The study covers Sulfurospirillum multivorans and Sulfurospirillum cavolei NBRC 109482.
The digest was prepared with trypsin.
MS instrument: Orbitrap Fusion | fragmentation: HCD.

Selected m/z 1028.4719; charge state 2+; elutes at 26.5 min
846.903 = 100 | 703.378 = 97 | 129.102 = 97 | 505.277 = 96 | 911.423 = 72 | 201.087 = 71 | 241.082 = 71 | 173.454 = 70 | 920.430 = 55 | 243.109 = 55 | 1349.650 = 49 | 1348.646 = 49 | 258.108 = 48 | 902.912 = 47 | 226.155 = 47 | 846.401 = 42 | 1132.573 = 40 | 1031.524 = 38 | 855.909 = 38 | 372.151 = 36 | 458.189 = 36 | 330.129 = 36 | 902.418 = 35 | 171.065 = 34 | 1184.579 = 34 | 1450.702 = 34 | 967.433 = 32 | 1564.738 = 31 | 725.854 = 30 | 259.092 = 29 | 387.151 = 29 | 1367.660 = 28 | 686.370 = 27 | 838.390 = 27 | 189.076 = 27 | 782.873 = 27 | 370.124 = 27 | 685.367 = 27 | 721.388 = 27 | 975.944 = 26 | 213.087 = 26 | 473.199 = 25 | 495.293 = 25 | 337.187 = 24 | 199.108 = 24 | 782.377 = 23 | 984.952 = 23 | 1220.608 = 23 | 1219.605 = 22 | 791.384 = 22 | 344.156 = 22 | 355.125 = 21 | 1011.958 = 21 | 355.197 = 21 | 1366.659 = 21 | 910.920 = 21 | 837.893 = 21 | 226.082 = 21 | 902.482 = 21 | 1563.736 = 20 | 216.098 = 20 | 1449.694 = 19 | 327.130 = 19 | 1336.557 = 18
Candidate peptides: {"EPKPAPTPTETSETNQEEA": 0.60, "another sequence or form": 0.40}
Neutral mass: 2054.929 Da
Ion assignments: 703.378 is b7-H2O | 505.277 is b5-H2O | 201.087 is y2-H2O | 1349.650 is b13-NH3+i | 1348.646 is b13-NH3 | 846.401 is b16-NH3²⁺ | 1132.573 is b11-NH3 | 1031.524 is b10-NH3 | 372.151 is int(NQE) | 458.189 is y4-H2O | 330.129 is y3-H2O | 1564.738 is b15-NH3+i | 387.151 is int(QEE) | 782.873 is b15-NH3²⁺+i | 721.388 is b7 | 473.199 is int(ETNQ) | 337.187 is b3-H2O | 199.108 is a2 | 782.377 is b15-NH3²⁺ | 1220.608 is b12-NH3+i | 1219.605 is b12-NH3 | 344.156 is int(TNQ) | 355.197 is b3 | 910.920 is b17-NH3²⁺ | 1563.736 is b15-NH3 | 1449.694 is b14-NH3